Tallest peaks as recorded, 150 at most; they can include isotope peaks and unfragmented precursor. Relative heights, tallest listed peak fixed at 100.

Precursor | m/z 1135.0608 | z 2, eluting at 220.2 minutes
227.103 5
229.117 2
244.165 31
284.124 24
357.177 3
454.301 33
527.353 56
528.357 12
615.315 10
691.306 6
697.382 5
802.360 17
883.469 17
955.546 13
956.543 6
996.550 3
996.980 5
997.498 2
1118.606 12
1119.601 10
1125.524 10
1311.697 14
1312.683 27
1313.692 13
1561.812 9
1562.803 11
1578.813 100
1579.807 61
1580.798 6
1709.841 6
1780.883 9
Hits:
1) YLGPEMPNEELLWQDPLPK (highly likely, 90%)
PTMs: none
Formula: C105H157N23O31S
Calculated monoisotopic mass: 2268.1137 Da
Error: -2.9 ppm
Share of listed intensity explained: 60%
Backbone bonds with an ion: 8 of 18
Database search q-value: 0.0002
Source protein: Catalase-peroxidase (katG, Q88GQ0)
Position in protein: 442-460
Measured neutral mass: 2268.107 Da
Residues whose order the peaks leave open: Y1-L2, G3-E5, P7-L11, Q14-D15, P16-L17, P18-K19
Peak labels: y_2 = 244.165 | y_4 = 454.301 | y_6 = 697.382 | y_7 = 883.469 | y_8 = 996.550 | y_13 = 1578.813 | y_14 = 1709.841 | y_17++ = 996.980 | b_6 = 691.306 | y_13-NH3 = 1561.812 | internal PE = 227.103 | internal GPE = 284.124 | y_13-NH3 iso1 = 1562.803 | y_13 iso1 = 1579.807 | y_13 iso2 = 1580.798

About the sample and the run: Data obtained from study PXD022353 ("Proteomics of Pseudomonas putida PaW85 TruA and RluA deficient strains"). Species sampled: Pseudomonas putida KT2440. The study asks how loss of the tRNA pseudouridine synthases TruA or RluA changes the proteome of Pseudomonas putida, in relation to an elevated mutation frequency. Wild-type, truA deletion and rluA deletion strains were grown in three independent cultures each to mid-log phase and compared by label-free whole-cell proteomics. The sample: strain: PaW85 (KT2440 isogenic); material: whole cells; genotype: rluA deletion; medium: M9 glucose + casamino acids; time: mid-log phase. Protein cleavage by trypsin. Tandem mass spectra were obtained on LTQ Orbitrap XL.